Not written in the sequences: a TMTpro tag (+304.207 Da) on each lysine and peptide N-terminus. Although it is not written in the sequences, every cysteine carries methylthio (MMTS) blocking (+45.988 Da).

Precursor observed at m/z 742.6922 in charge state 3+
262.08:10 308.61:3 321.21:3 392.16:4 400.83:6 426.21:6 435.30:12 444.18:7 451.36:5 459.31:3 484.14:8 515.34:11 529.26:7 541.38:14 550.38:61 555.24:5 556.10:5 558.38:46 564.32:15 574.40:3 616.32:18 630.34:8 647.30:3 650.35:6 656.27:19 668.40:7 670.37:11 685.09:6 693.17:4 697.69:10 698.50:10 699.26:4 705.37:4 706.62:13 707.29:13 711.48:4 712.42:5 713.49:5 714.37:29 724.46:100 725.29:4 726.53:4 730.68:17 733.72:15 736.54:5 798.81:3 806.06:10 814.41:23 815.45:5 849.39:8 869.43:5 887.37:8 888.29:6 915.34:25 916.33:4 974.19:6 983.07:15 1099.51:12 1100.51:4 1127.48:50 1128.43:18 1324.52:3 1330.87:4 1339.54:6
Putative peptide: SHSPSSPDPDTPSPVGDSR
Posterior probability: 0.99
Elemental formula: C86[13C]7H145N25[15N]2O36 | Calculated mass: 2225.0521 Da | Precursor mass error: +1.2 ppm | Matched intensity: 55% | Bond coverage: 11 of 18 | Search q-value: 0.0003 | Protein match: Stromal interaction molecule 1 (STIM1, Q13586) | Protein positions: 616-634 | Protein's organism: Homo sapiens | Order not shown by the fragments: P7-D8, P9-D10, P12-S13, P14-D17, S18-R19
Explained peaks:
| m/z | ion |
|---|---|
| 262.08 | y2 |
| 308.61 | b3++ |
| 392.16 | b1 |
| 400.83 | b5++ |
| 435.30 | b6-H2O++ |
| 444.18 | b6++ |
| 529.26 | b2 |
| 541.38 | b8-H2O++ |
| 550.38 | b8++ |
| 555.24 | y11-H2O++ |
| 564.32 | y11++ |
| 616.32 | b3 |
| 630.34 | y6 |
| 647.30 | b10-H2O++ |
| 656.27 | b10++ |
| 670.37 | y13++ |
| 706.62 | b11++ |
| 713.49 | b4 |
| 798.81 | b13++ |
| 806.06 | y16++ |
| 814.41 | y8 |
| 815.45 | y8 isotope |
| 849.39 | y17++ |
| 869.43 | b6-H2O |
| 887.37 | b6 |
| 888.29 | b6 isotope |
| 915.34 | y9 |
| 916.33 | y9 isotope |
| 983.07 | b17++ |
| 1099.51 | b8 |
| 1100.51 | b8 isotope |
| 1127.48 | y11 |
| 1128.43 | y11 isotope |
| 1339.54 | y13 |

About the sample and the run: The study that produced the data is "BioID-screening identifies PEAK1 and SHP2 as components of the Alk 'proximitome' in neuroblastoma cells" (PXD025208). The sample was prepared from Homo sapiens. Protein cleavage by trypsin. Instrument: Orbitrap Fusion Lumos, CID. Fragments were measured at unit resolution, so match them within 0.5 m/z.